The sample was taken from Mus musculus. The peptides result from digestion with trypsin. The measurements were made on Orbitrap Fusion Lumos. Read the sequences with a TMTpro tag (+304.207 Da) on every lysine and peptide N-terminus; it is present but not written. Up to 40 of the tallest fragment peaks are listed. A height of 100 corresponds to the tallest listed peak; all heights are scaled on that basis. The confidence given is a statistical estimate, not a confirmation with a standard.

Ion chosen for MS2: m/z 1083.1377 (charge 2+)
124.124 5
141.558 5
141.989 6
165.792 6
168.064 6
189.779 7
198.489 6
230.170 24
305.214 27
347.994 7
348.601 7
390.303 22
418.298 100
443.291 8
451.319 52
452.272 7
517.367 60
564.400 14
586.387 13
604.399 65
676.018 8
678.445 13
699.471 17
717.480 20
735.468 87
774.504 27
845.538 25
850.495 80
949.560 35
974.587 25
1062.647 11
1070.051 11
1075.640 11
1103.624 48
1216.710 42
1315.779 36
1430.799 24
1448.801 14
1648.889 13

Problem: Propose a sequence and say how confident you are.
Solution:
- LVSIGAEEIVDGNLK 99%

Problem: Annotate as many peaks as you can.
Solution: b1 418.298, y4 735.468, y5 850.495, b3 604.399, b2 517.367, y1 451.319, b8 1103.624, b9 1216.710, b10 1315.779, y6 949.560, b5 774.504, intact tag 305.214, b6 845.538, b7 974.587, b11 1430.799, a1 390.303, b4 717.480, b4-18 699.471, y2 564.400, y11 1448.801, b3-18 586.387, y3 678.445, y7 1062.647

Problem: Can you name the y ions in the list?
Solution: y1, y2, y3, y4, y5, y6, y7 and y11.